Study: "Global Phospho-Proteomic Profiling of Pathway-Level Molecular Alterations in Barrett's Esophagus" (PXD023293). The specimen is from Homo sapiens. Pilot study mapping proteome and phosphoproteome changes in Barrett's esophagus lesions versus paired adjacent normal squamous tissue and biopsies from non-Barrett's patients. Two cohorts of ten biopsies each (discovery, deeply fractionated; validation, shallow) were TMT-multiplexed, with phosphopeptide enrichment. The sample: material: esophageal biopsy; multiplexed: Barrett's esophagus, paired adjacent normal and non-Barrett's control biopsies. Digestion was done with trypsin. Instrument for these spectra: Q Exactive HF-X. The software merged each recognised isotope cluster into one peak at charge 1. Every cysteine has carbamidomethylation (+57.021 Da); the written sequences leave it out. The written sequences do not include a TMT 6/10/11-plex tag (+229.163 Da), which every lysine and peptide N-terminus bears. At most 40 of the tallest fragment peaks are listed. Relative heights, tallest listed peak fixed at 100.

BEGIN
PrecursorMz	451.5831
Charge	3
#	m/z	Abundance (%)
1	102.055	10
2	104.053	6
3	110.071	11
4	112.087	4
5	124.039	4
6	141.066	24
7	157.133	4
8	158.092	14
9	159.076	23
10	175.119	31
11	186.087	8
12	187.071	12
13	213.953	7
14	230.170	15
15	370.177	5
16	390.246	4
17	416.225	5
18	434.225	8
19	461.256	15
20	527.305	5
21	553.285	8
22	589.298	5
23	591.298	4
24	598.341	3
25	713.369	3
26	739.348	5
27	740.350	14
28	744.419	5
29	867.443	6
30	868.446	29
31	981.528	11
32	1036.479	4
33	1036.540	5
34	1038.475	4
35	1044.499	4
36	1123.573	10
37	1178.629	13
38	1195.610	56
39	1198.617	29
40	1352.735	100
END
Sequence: SGSMGGKDR
Conf.: probable, 90%
Close rivals: none
Mods: only the fixed ones
Elemental formula: C49[13C]8H99N15[15N]2O18S
Share of listed intensity explained: 39%
Bond coverage: 3 of 8
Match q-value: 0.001
From protein: Calcium-activated chloride channel regulator 4 (CLCA4, Q14CN2)
Observed mass: 1351.727 Da
Residues the ladder does not order: G2-S3, M4-D8
Marked peaks: 104.053 immonium M; 112.087 immonium R-NH3; 158.092 y1-NH3; 175.119 y1; 230.170 tag ion; 461.256 b3; 744.419 y5-NH3; 1036.540 y8; 1178.629 b8; 1352.735 prec